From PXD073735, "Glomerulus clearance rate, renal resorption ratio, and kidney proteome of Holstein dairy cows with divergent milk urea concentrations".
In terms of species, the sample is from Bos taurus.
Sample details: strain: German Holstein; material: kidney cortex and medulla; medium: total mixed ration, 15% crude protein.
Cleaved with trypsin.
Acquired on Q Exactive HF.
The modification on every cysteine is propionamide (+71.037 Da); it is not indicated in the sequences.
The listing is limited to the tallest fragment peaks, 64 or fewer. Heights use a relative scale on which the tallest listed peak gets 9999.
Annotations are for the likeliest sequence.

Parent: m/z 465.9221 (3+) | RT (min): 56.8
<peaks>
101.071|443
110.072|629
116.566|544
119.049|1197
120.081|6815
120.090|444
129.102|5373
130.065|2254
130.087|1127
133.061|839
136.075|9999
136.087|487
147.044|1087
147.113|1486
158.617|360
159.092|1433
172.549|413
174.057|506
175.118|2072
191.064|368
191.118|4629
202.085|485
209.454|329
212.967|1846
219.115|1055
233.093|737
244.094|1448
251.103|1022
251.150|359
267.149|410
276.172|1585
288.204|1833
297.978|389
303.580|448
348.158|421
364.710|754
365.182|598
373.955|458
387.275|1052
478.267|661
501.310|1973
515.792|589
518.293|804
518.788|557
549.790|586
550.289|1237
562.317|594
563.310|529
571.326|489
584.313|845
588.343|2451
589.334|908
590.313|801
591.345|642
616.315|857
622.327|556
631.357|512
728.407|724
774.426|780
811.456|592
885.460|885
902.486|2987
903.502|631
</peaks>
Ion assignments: y1 +R (175.118), y2 +L (288.204), y3 +V (387.275), y4 +N (501.310), y5 +S (588.343), y6 +W (774.426), y8 +GA (902.486), y9^2+ +K (515.792), y10^2+ +F (589.334), b2 +AF (219.115), b6 (622.327), y5-NH3 (571.326), y8-NH3 (885.460), b5-H2O^2+ (267.149), a2 (191.118), Imm-F (120.081), Imm-W (159.092)
First choice: AFFKGAWSNVLR (confident, 99%)
Mass error: -1.0 ppm
Precursor neutral mass: 1394.744 Da
Order taken from the database: A1-F2, G5-A6